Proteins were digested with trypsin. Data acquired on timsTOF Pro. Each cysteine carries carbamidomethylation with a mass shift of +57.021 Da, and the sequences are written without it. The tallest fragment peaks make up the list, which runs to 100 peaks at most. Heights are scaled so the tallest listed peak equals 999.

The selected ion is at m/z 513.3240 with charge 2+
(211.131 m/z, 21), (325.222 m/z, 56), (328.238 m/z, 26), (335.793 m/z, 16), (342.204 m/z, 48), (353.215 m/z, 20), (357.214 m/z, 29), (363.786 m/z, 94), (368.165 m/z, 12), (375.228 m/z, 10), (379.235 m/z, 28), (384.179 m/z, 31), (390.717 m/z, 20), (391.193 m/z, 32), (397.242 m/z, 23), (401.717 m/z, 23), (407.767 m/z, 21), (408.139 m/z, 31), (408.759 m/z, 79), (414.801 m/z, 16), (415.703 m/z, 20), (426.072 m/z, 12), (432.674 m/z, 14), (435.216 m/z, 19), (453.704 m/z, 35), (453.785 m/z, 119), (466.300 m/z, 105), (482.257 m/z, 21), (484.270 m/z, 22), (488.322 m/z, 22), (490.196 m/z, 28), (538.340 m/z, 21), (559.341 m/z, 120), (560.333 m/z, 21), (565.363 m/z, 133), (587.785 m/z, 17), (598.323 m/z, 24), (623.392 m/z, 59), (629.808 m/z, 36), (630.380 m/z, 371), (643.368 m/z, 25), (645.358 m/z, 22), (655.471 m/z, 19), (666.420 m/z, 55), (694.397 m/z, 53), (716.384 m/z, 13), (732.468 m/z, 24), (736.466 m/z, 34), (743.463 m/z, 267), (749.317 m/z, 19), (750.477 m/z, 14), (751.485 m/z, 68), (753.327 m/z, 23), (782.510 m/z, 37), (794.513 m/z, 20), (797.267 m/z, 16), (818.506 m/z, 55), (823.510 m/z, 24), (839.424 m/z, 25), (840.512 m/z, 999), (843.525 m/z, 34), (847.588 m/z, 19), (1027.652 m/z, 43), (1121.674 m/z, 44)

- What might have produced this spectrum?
  GKPLAALVEK
Chance of being right: 0.99

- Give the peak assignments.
  - y3, 375.228
- y5, 559.341
- y6, 630.380
- y7, 743.463
- y8, 840.512
- b6, 538.340
- b8, 750.477
- y3-18, 357.214
- b4-17, 379.235
- b8-18, 732.468
- internal PLAA, 353.215
- internal PLAAL, 466.300

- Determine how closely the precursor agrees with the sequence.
  Expected m/z 513.3213; deviation +5.2 ppm.

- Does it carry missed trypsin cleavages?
  None.